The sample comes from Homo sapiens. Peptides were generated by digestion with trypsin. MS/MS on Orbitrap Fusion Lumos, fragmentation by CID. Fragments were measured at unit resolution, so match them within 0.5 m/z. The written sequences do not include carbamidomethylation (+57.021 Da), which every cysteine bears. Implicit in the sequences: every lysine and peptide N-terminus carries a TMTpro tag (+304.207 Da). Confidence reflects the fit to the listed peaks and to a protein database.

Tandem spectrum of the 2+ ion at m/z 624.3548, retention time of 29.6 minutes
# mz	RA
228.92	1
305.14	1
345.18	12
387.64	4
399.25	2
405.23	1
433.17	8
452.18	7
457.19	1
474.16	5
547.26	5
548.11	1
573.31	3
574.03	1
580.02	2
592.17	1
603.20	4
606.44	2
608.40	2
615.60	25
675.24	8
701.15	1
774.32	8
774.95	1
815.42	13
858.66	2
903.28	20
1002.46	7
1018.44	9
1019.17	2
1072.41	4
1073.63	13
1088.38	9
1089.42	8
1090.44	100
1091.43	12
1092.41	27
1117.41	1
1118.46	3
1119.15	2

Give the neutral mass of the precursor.
It is 1246.695 Da, since (m/z − 1.00728) × 2 gives that value.

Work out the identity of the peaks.
* 903.28 = b5
* 815.42 = y7
* 1073.63 = b7
* 345.18 = y3
* 433.17 = b1
* 675.24 = b3
* 774.32 = b4
* 1002.46 = b6
* 474.16 = y4
* 547.26 = b2
* 573.31 = y5
* 405.23 = a1
* 548.11 = b2 13C

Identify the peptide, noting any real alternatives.
QNQVEVAR
Est. probability: 0.99

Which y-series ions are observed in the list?
y3, y4, y5 and y7.

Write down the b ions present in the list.
b1, b2, b3, b4, b5, b6 and b7.

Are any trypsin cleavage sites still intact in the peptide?
Missed sites: 0.